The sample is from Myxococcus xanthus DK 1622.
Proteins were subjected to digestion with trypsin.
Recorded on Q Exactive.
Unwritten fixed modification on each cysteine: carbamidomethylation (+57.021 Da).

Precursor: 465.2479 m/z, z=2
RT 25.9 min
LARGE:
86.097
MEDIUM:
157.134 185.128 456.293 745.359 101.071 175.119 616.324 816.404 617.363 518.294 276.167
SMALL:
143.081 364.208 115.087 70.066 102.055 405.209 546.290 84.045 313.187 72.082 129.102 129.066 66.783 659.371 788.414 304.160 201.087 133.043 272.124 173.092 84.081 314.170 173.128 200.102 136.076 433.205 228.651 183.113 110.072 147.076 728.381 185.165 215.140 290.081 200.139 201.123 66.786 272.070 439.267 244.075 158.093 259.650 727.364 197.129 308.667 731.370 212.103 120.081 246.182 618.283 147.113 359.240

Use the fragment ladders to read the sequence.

Precursor (2+) at m/z 465.2479: neutral mass 928.481 Da.

y-ion ladder, read starting at the C-terminus, from H2O plus a proton (19.018):
y1 175.119: +156.101 = R
y3 359.240: +184.121 = a gap that could be A + L/I
y4 456.293: +97.053 = P
y5 616.324: +160.031 = C(+57.02)
y6 745.359: +129.035 = E
y7 816.404: +71.045 = A
Final y -> MH+: 113.08 = L/I

b ions in order from the N-terminus, measured from a proton (1.007):
b2 185.128: +184.121 = a gap that could be A + L/I
b3 314.170: +129.042 = E

So far the sequence reads LAECP[gap 184.121]R, with masses in place of the unread parts. Leu and Ile weigh the same, so both are written L.

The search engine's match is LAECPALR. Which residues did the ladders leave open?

AL accounts for the 184.121 gap (calc. 184.121).
The peptide's calculated mass is 928.480 Da.

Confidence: confident
Peak annotations:
70.066: imm(P)
84.045: imm(E-18)
86.097: imm(L/I)
102.055: imm(E)
133.043: imm(C(cam))
157.134: a2
158.093: y1-17
173.092: internal AE-28
175.119: y1
185.128: b2
201.087: internal AE
228.651: y4^2+
272.070: internal EC-18
290.081: internal EC
308.667: y5^2+
314.170: b3
359.240: y3
439.267: y4-17
456.293: y4
616.324: y5
745.359: y6
816.404: y7
Apparently also in the isolation window: LAQVIETR (2+, m/z 465.27): y2 276.167, b3 313.187, y3 405.209, y4 518.294, y5 617.363